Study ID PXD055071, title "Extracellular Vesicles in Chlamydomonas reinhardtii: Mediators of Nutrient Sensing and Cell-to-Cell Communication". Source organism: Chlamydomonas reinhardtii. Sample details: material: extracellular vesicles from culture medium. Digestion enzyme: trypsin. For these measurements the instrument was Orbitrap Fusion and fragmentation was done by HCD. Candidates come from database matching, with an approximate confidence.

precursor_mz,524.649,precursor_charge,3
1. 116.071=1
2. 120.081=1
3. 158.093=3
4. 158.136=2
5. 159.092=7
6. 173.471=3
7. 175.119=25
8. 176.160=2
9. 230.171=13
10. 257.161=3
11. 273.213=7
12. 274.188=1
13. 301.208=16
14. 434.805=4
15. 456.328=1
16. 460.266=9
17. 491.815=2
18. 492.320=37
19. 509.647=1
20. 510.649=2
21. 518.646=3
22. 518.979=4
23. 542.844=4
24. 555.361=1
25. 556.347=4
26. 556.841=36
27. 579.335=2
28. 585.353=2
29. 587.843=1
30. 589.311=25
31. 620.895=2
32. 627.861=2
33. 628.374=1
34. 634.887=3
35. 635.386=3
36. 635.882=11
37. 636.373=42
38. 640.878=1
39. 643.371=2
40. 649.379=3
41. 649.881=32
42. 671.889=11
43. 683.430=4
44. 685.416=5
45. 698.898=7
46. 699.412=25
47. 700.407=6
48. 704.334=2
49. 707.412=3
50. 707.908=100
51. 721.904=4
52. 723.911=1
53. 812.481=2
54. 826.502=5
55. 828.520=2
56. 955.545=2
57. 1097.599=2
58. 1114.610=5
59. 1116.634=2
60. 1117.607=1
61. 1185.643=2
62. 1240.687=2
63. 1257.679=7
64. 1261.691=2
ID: [TMT6plex]-APIK[TMT6plex]DEWVR
Posterior probability: 0.99
Other candidates: none
Explained intensity: 57%
Bonds covered: 7 of 8
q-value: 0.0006
Protein match: GPR1/FUN34/yaaH family protein (CHLRE_17g700750v5, A8IQG4)
Protein's organism: Chlamydomonas reinhardtii
Residues the ladder does not order: I3-K4
Peaks accounted for: 175.119 (y(1)); 274.188 (y(2)); 460.266 (y(3)); 589.311 (y(4)); 704.334 (y(5)); 587.843 (y(7)^2+); 636.373 (y(8)^2+); 301.208 (b(1)); 434.805 (b(4)^2+); 492.320 (b(5)^2+); 556.841 (b(6)^2+); 649.881 (b(7)^2+); 699.412 (b(8)^2+); 158.093 (y(1)-17); 257.161 (y(2)-17); 579.335 (y(7)-17^2+); 627.861 (y(8)-17^2+); 640.878 (b(7)-18^2+); 273.213 (a(1)); 518.646 (prec-18^3+); 518.979 (prec-17^3+); 683.430 (int PIK[TMT6plex]D); 159.092 (Imm-W); 230.171 (intact tag)